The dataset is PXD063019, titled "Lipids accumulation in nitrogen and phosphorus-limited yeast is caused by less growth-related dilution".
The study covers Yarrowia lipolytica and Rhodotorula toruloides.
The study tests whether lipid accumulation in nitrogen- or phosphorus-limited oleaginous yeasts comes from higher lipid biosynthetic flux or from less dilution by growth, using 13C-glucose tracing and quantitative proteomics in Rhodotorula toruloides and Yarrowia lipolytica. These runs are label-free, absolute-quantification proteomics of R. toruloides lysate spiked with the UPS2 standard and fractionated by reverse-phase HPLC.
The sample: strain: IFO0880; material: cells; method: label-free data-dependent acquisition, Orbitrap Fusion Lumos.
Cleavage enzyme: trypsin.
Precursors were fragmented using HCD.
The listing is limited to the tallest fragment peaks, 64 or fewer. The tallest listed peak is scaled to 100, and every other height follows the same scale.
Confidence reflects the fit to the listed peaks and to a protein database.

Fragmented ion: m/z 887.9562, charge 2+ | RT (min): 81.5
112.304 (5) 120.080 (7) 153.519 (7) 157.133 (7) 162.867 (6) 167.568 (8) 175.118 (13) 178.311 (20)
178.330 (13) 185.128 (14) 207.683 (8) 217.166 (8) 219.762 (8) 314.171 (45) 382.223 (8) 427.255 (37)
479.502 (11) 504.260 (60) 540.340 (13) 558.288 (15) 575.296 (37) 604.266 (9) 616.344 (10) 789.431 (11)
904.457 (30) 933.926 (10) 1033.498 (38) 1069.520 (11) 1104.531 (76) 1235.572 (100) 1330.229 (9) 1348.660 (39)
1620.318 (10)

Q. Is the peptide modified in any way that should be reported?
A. None to report.

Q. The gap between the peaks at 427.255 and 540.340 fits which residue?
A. The residue matching the gap of 113.085 is leucine or isoleucine (L/I), residue mass 113.084.

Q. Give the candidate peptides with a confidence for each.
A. IAELLMAEDTIAPMTR
Posterior probability: 99%

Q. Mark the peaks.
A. a2 (157.133), y1 (175.118), b2 (185.128), b3 (314.171), b4 (427.255), y4 (504.260), b5 (540.340), y5 (575.296), y7 (789.431), y8 (904.457), y9 (1033.498), b10-H2O (1069.520), y10 (1104.531), y11 (1235.572), y12 (1348.660)

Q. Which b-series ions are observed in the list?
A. b2, b3, b4 and b5.

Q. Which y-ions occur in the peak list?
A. y1, y4, y5, y7, y8, y9, y10, y11 and y12.